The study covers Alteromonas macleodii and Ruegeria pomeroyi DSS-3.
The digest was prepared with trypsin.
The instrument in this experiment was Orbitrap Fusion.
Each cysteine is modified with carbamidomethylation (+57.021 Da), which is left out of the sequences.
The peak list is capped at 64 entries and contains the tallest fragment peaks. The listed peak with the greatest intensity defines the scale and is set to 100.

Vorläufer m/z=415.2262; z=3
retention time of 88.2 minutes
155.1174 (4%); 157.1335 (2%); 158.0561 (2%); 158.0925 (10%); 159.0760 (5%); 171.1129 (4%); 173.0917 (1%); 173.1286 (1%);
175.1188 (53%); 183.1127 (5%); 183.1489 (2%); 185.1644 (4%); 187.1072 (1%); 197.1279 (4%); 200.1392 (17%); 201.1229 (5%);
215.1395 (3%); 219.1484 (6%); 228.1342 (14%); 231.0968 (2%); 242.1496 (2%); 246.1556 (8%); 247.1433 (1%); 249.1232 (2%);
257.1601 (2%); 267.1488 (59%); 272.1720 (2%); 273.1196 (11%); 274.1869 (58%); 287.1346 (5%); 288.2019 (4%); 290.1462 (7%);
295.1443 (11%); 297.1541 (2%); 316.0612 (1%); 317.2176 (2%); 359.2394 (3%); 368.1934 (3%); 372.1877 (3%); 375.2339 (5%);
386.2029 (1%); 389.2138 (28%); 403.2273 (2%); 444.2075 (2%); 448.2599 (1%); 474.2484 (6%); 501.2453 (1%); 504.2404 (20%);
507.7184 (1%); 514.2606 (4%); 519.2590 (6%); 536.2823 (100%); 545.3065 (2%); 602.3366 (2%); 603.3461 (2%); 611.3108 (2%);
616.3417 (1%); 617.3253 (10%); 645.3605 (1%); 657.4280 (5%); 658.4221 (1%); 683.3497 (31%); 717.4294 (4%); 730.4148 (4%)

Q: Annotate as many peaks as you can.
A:
| m/z | ion |
|---|---|
| 175.12 | y1+ |
| 274.19 | y2+ |
| 389.21 | y3+ |
| 504.24 | y4+ |
| 617.33 | y5+ |
| 730.41 | y6+ |
| 228.13 | b2+ |
| 386.20 | b4+ |
| 514.26 | b5+ |
| 158.09 | y1-NH3+ |
| 257.16 | y2-NH3+ |
| 372.19 | y3-NH3+ |
| 297.15 | b3-H2O+ |
| 368.19 | b4-H2O+ |
| 200.14 | a2+ |
| 287.13 | internal-SAQ |

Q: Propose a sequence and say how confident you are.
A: {"NISAQLIDDVR": "99%"}

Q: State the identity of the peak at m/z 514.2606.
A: The signal at m/z 514.2606 is annotated b5+: the first 5 residues (NISAQ), charge 1+.